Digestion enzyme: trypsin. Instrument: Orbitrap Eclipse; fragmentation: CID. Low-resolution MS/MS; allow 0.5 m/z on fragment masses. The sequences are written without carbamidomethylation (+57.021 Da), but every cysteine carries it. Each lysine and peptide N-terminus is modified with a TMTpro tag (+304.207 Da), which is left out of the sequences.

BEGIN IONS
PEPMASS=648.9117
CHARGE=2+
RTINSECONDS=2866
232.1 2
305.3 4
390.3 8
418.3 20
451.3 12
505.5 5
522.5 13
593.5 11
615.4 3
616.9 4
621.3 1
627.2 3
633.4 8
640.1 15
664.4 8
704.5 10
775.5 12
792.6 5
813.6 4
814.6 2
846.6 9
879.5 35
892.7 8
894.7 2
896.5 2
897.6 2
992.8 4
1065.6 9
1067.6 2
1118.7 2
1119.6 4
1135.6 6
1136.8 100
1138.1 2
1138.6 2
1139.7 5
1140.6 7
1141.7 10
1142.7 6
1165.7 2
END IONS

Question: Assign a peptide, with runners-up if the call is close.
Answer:
- ISQAAAK (confidence 0.99)

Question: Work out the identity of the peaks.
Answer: [(390.3, "a1"), (418.3, "b1"), (451.3, "y1"), (522.5, "y2"), (593.5, "y3"), (615.4, "b3-H2O"), (633.4, "b3"), (640.1, "parent-H2O²⁺"), (664.4, "y4"), (704.5, "b4"), (775.5, "b5"), (792.6, "y5"), (846.6, "b6"), (879.5, "y6")]

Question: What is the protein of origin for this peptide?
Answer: 4-aminobutyrate aminotransferase, mitochondrial (Abat, P61922), residues 28 to 34.

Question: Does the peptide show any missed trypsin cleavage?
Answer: Count: 0.

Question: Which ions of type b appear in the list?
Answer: b1, b3, b4, b5 and b6.

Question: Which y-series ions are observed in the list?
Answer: y1, y2, y3, y4, y5 and y6.